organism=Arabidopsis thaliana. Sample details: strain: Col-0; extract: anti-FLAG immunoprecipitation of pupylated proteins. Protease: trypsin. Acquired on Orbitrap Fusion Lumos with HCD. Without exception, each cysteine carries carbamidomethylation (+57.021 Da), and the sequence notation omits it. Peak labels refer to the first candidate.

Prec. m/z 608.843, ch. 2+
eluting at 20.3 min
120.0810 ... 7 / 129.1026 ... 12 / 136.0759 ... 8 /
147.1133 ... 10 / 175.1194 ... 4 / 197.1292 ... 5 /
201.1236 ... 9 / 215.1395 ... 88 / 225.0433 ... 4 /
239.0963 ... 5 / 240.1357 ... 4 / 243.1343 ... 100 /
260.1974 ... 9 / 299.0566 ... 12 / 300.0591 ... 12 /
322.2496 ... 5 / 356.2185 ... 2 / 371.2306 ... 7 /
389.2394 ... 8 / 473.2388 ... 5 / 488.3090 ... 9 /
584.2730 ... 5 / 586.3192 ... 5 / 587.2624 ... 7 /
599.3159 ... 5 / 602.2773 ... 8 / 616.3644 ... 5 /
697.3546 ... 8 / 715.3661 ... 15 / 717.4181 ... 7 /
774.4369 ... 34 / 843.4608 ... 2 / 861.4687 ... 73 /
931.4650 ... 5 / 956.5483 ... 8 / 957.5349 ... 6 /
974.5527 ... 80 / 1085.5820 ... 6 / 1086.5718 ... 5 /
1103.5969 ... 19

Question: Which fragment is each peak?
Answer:
b2: 243.1343
a2: 215.1395
y9: 974.5527
y8: 861.4687
y7: 774.4369
y10: 1103.5969
y1-H2O: 129.1026
y1: 147.1133
y2: 260.1974
int LS: 201.1236
y4: 488.3090
y3: 389.2394
y9-H2O: 956.5483
y6: 717.4181
y3-H2O: 371.2306
y10-H2O: 1085.5820
y9-NH3: 957.5349
y5: 616.3644
y10-NH3: 1086.5718
y8-H2O: 843.4608
b3: 356.2185

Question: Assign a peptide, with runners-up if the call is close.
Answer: IELSGTQVEIK
Conf.: high, 99%
Not ruled out: -